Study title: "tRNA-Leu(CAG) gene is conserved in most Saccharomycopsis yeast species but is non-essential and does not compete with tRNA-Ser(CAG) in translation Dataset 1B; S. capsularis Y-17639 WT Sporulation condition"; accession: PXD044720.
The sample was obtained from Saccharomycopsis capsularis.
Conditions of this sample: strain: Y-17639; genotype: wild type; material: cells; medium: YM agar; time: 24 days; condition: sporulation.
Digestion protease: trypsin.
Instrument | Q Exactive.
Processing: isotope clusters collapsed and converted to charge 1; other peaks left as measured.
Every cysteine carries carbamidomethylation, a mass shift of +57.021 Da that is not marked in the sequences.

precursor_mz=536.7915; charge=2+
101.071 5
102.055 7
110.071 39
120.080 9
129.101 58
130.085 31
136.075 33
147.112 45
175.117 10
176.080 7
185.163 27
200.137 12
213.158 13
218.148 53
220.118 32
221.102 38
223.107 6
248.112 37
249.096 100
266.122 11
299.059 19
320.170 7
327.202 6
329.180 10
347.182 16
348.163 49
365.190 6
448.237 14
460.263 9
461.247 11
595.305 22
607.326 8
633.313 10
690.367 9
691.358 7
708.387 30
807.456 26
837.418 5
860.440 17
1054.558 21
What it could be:
- QHVLFTEAK: 99%
PTMs: none; Chemical formula: C49H77N13O14; Error: -2.7 ppm; Matched intensity: 76%; Bond coverage: 6 of 8; From protein: Large ribosomal subunit protein bL33m (DASC09_043460, A0AAV5QR20); Neutral mass: 1071.568 Da; Residues whose order the peaks leave open: Q1-H2, T6-E7
Assignments:
249.10  b2-17
129.10  y1-18
218.15  y2
348.16  b3-17
147.11  y1
110.07  immonium H
248.11  b2-18
130.09  y1-17
708.39  y6
185.16  int(VL-28)
807.46  y7
595.31  y5
347.18  b3-18
448.24  y4
213.16  int(VL)
200.14  y2-18
461.25  b4-17
266.12  b2
329.18  y3-18
120.08  immonium F
460.26  b4-18
607.33  b5-18
102.06  immonium E
691.36  y6-17
365.19  b3
837.42  b7-18
101.07  a1